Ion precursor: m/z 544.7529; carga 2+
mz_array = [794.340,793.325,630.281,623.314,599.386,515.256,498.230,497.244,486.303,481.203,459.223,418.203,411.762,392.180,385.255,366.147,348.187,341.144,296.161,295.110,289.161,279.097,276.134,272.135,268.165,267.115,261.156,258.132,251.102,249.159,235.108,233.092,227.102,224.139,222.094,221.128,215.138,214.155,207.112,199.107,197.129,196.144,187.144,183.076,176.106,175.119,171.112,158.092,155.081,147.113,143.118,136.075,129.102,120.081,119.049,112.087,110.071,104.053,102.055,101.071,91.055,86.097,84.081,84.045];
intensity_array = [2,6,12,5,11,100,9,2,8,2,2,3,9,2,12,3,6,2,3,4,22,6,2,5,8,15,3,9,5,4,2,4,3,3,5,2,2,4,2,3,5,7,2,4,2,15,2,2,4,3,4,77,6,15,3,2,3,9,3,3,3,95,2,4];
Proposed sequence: [-17.0265]-QAIYDPENR
Probability: 99%
Theoretical neutral mass: 1087.4934 Da
Precursor mass error: -2.0 ppm
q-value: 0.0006
Order not fixed by the main ion series: Q1-A2
Explained peaks:
- 84.045: a1
- 86.097: imm. L/I
- 101.071: imm. Q
- 102.055: imm. E
- 112.087: imm. R-NH3
- 136.075: imm. Y
- 155.081: a2
- 158.092: y1-NH3
- 175.119: y1
- 183.076: b2
- 199.107: PE-CO internal
- 227.102: PE internal
- 251.102: YD-CO internal
- 258.132: y4 2+
- 268.165: a3
- 272.135: y2-NH3
- 279.097: YD internal
- 289.161: y2
- 296.161: b3
- 341.144: PEN internal
- 392.180: IYD internal
- 418.203: y3
- 459.223: b4
- 497.244: y4-H2O
- 498.230: y4-NH3
- 515.256: y4
- 630.281: y5

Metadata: Three runs acquired in data-dependent mode are present. Digestion was done with trypsin. Fragmented using HCD.